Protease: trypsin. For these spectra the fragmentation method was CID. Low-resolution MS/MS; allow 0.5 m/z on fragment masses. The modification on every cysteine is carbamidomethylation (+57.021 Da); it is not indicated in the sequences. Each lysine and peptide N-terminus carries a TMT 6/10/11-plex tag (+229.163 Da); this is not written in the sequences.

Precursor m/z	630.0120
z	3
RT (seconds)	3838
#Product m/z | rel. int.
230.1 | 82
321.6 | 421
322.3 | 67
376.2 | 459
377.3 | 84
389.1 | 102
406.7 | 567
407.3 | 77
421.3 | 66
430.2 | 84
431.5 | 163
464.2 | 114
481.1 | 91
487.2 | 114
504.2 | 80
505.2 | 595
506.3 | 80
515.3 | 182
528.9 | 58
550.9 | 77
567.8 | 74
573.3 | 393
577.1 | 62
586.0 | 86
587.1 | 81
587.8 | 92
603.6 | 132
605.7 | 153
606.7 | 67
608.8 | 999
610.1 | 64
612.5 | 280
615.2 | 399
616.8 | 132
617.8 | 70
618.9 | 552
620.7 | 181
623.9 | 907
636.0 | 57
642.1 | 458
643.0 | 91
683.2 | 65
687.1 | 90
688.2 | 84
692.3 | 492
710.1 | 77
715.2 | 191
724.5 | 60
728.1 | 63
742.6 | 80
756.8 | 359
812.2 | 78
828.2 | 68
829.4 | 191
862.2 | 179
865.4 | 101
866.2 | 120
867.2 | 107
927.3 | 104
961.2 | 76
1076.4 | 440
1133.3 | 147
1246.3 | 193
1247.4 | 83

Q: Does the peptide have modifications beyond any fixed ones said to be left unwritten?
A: Modifications to report: none.

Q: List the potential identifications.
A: AGVEEFVDGLHEK, probability 0.99

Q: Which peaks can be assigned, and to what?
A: 376.2 (y1+), 505.2 (y2+), 642.1 (y3+), 321.6 (y3++), 812.2 (y5+), 406.7 (y5++), 927.3 (y6+), 464.2 (y6++), 587.8 (y8++), 586.0 (b4+), 715.2 (b5+), 862.2 (b6+), 431.5 (b6++), 961.2 (b7+), 481.1 (b7++), 1076.4 (b8+), 1133.3 (b9+), 1246.3 (b10+), 692.3 (b11++), 756.8 (b12++), 683.2 (b11-H2O++), 687.1 (a5+), 377.3 (y1+ M+1), 506.3 (y2+ M+1), 643.0 (y3+ M+1), 1247.4 (b10+ M+1)